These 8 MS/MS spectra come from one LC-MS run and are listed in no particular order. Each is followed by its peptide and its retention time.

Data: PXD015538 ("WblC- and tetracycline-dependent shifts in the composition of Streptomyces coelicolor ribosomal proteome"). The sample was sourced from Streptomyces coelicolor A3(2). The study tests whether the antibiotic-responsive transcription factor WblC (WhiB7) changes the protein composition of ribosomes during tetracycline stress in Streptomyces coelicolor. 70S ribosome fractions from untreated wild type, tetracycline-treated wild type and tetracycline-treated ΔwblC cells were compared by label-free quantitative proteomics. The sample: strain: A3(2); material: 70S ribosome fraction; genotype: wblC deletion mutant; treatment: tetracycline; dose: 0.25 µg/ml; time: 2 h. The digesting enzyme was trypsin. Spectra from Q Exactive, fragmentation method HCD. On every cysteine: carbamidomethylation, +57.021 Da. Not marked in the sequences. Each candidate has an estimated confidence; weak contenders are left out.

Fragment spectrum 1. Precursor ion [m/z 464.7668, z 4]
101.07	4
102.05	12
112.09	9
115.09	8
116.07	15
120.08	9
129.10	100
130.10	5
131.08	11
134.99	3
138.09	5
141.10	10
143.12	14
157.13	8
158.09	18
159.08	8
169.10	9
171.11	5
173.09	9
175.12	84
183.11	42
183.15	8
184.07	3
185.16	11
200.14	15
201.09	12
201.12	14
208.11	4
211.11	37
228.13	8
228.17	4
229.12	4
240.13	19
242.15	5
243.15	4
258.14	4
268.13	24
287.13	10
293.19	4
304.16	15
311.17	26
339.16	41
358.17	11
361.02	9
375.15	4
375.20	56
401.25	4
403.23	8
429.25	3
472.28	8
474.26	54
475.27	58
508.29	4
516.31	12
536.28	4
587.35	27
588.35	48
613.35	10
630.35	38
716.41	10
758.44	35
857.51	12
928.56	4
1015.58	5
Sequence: IAKGSGVEVSAVKNLVER
Confidence in the match: 99%
Identified fragments: [(102.05, "immonium E"), (112.09, "immonium R-NH3"), (157.13, "a2"), (158.09, "y1-NH3"), (175.12, "y1"), (240.13, "internal VSA-H2O"), (258.14, "internal VSA"), (287.13, "y2-NH3"), (304.16, "y2"), (403.23, "y3"), (508.29, "y9²⁺"), (516.31, "y4"), (613.35, "y11-H2O²⁺"), (630.35, "y5"), (758.44, "y6"), (857.51, "y7"), (928.56, "y8"), (1015.58, "y9")]
Retention time: 45.0 min

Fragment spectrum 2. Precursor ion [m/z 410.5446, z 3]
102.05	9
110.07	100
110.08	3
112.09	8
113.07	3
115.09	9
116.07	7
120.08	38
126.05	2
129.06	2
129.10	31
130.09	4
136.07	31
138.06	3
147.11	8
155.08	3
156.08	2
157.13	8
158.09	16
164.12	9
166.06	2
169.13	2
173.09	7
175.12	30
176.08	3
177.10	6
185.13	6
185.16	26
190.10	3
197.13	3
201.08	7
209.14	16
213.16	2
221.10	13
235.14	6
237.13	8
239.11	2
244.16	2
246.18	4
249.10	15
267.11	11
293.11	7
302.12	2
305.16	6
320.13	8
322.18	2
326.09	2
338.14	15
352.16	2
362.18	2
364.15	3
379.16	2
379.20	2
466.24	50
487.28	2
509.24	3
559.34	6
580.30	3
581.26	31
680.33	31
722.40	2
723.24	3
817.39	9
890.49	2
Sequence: VIAEHVDSGFR
Confidence in the match: 99%
Identified fragments: [(102.05, "immonium E"), (110.07, "immonium H"), (112.09, "immonium R-NH3"), (120.08, "immonium F"), (157.13, "internal IA-CO"), (158.09, "y1-NH3"), (173.09, "internal AE-CO"), (175.12, "y1"), (185.13, "internal IA"), (185.16, "a2"), (201.08, "internal AE"), (209.14, "internal HV-CO"), (213.16, "b2"), (237.13, "internal HV"), (239.11, "internal EH-CO"), (249.10, "internal EH-H2O"), (267.11, "internal EH"), (305.16, "y2-NH3"), (320.13, "internal AEH-H2O"), (322.18, "y2"), (338.14, "internal AEH"), (352.16, "internal HVD"), (362.18, "y3-NH3"), (379.20, "y3"), (466.24, "y4"), (509.24, "y9²⁺"), (581.26, "y5"), (680.33, "y6"), (817.39, "y7")]
Retention time: 24.4 min

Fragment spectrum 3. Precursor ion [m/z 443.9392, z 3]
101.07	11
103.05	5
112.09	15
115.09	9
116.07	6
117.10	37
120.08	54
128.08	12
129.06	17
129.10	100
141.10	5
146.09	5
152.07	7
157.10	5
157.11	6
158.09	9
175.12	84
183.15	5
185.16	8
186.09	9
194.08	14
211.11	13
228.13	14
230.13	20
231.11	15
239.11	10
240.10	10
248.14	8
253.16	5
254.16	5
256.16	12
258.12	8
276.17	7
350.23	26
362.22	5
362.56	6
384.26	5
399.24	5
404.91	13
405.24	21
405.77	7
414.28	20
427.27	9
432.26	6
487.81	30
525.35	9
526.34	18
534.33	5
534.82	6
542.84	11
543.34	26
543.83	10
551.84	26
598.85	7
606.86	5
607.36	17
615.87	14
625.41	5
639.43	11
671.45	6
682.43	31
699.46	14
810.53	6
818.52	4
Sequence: VQQFKGVVIRR
Confidence in the match: 99%
Identified fragments: [(101.07, "immonium Q"), (112.09, "immonium R-NH3"), (120.08, "immonium F"), (129.10, "internal GV-CO"), (157.10, "internal GV"), (157.11, "y1-H2O"), (158.09, "y1-NH3"), (175.12, "y1"), (211.11, "b2-NH3"), (228.13, "b2"), (256.16, "internal GVV"), (276.17, "internal FK"), (350.23, "y6²⁺"), (405.77, "y7-NH3²⁺"), (414.28, "y7²⁺"), (427.27, "y3-NH3"), (432.26, "internal FKGV"), (487.81, "y8²⁺"), (526.34, "y4-NH3"), (551.84, "y9²⁺"), (607.36, "y10-NH3²⁺"), (615.87, "y10²⁺"), (625.41, "y5-NH3"), (682.43, "y6-NH3"), (699.46, "y6"), (810.53, "y7-NH3")]
Retention time: 25.1 min

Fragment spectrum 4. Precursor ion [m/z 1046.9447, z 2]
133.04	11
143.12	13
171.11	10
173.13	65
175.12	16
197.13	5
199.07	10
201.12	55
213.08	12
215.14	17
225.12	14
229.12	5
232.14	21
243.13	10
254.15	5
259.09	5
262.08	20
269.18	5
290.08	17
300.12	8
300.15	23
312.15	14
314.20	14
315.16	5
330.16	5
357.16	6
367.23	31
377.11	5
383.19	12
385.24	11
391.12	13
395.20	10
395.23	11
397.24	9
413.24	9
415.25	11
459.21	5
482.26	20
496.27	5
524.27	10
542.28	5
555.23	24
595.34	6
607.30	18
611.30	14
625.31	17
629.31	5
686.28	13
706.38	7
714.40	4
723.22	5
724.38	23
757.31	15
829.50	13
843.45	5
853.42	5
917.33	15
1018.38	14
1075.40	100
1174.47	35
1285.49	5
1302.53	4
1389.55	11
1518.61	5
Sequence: SILTCESQVGTCAMCYGR
Confidence in the match: 99%
Identified fragments: [(133.04, "immonium C(cam)"), (173.13, "a2"), (175.12, "y1"), (197.13, "internal LT-H2O"), (201.12, "b2"), (215.14, "internal LT"), (232.14, "y2"), (262.08, "internal TC"), (290.08, "internal CE"), (314.20, "b3"), (315.16, "internal SQV"), (377.11, "internal CES"), (391.12, "internal TCE"), (395.20, "y3"), (397.24, "b4-H2O"), (415.25, "b4"), (555.23, "y4"), (686.28, "y5"), (757.31, "y6"), (917.33, "y7"), (1018.38, "y8"), (1075.40, "y9"), (1174.47, "y10"), (1285.49, "y11-NH3"), (1302.53, "y11"), (1389.55, "y12"), (1518.61, "y13")]
Retention time: 50.6 min

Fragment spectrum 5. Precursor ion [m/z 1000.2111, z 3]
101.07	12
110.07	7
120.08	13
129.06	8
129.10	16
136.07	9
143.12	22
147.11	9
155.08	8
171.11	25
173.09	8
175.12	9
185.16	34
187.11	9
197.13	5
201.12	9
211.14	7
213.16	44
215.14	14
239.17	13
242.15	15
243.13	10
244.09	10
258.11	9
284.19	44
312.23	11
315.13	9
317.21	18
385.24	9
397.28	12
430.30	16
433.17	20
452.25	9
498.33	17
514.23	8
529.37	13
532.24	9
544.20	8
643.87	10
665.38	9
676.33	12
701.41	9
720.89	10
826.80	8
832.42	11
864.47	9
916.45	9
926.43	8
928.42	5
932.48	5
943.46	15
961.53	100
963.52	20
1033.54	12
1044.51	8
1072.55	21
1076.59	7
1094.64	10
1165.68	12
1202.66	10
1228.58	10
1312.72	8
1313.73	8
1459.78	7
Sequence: AVILTPTRELAM[Oxidation]QVADALQPYGDVLGLK
Confidence in the match: 99%
Identified fragments: [(101.07, "immonium Q"), (129.10, "y1-H2O"), (136.07, "immonium Y"), (143.12, "a2"), (147.11, "y1"), (171.11, "b2"), (185.16, "internal VI-CO"), (197.13, "internal LT-H2O"), (213.16, "internal VI"), (215.14, "internal LT"), (242.15, "internal LQ"), (243.13, "internal EL"), (258.11, "internal ADA"), (284.19, "b3"), (317.21, "y3"), (397.28, "b4"), (430.30, "y4"), (433.17, "internal PYGD"), (498.33, "b5"), (529.37, "y5"), (532.24, "internal PYGDV"), (701.41, "y7"), (720.89, "b13²⁺"), (864.47, "y8"), (961.53, "y9"), (1072.55, "y10-NH3"), (1094.64, "b10"), (1165.68, "b11"), (1202.66, "y11"), (1312.72, "b12"), (1313.73, "b12 M+1"), (1459.78, "y14")]
Retention time: 101.8 min

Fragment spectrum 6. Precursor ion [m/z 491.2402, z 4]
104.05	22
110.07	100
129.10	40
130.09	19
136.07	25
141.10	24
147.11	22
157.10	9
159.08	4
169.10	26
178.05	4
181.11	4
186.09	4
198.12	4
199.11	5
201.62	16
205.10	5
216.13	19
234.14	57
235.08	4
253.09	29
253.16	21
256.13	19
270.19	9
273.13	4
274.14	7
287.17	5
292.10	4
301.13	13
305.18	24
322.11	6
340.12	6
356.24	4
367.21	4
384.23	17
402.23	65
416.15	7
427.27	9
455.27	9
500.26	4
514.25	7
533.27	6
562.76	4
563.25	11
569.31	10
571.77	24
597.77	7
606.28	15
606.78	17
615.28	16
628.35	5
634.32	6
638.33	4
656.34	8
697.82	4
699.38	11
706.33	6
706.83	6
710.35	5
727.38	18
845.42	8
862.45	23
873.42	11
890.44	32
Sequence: LRNANSAYHDSVTMPASK
Confidence in the match: 99%
Identified fragments: [(104.05, "immonium M"), (110.07, "immonium H"), (129.10, "y1-H2O"), (130.09, "y1-NH3"), (136.07, "immonium Y"), (141.10, "internal PA-CO"), (147.11, "y1"), (159.08, "internal SA"), (169.10, "internal PA"), (186.09, "internal NA"), (201.62, "y4²⁺"), (216.13, "y2-H2O"), (234.14, "y2"), (253.09, "internal HD"), (253.16, "b2-NH3"), (256.13, "internal PAS"), (270.19, "b2"), (273.13, "internal YH-CO"), (287.17, "y3-H2O"), (301.13, "internal YH"), (305.18, "y3"), (322.11, "internal HDS-H2O"), (340.12, "internal HDS"), (356.24, "a3"), (367.21, "b3-NH3"), (384.23, "b3"), (402.23, "y4"), (416.15, "internal YHD"), (427.27, "a4"), (455.27, "b4"), (514.25, "b9²⁺"), (533.27, "y5"), (562.76, "b10-H2O²⁺"), (563.25, "b10-NH3²⁺"), (569.31, "b5"), (571.77, "b10²⁺"), (606.28, "b11-H2O²⁺"), (606.78, "b11-H2O²⁺ M+1"), (615.28, "b11²⁺"), (628.35, "a6"), (634.32, "y6"), (638.33, "b6-H2O"), (656.34, "b6"), (699.38, "a7"), (706.33, "b13-H2O²⁺"), (706.83, "b13-H2O²⁺ M+1"), (710.35, "b7-NH3"), (727.38, "b7"), (862.45, "a8"), (873.42, "b8-NH3"), (890.44, "b8")]
Retention time: 17.2 min

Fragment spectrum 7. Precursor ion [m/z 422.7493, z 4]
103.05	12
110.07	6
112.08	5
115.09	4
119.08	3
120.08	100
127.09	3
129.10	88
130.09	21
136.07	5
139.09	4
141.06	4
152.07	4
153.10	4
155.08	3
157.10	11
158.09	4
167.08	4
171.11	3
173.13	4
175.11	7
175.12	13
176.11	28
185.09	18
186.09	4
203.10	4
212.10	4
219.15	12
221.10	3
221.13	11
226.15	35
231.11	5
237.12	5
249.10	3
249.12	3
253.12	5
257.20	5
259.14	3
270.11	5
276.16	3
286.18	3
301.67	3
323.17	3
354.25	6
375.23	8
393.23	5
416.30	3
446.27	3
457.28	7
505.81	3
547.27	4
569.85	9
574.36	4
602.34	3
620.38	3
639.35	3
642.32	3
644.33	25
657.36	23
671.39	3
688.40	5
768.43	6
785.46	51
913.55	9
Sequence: VFTTTPKKPNSALRK
Confidence in the match: 99%
Identified fragments: [(120.08, "immonium F"), (129.10, "y1-H2O"), (130.09, "y1-NH3"), (219.15, "a2"), (286.18, "y2-NH3"), (354.25, "internal PKK"), (393.23, "y7²⁺"), (416.30, "y3"), (457.28, "y8²⁺"), (569.85, "y10²⁺"), (574.36, "y5"), (620.38, "y11²⁺"), (639.35, "internal PNSALR"), (688.40, "y6"), (768.43, "y7-NH3"), (785.46, "y7"), (913.55, "y8")]
Retention time: 11.5 min

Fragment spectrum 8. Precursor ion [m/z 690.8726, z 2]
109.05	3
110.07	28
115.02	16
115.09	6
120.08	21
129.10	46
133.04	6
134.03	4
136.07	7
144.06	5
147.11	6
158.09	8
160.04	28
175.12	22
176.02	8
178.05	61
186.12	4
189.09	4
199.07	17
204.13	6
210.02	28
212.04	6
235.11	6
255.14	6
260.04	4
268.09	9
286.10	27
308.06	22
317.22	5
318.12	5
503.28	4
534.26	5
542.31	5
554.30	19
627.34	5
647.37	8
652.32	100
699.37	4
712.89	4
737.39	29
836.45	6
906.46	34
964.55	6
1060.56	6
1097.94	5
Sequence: DTSLKVPHGEIGK
Confidence in the match: 99%
Identified fragments: [(110.07, "immonium H"), (129.10, "y1-H2O"), (147.11, "y1"), (186.12, "y2-H2O"), (189.09, "a2"), (199.07, "b2-H2O"), (204.13, "y2"), (286.10, "b3-H2O"), (317.22, "y3"), (503.28, "y5"), (534.26, "internal PHGEI"), (627.34, "b6-NH3"), (737.39, "y7"), (836.45, "y8"), (964.55, "y9")]
Retention time: 25.3 min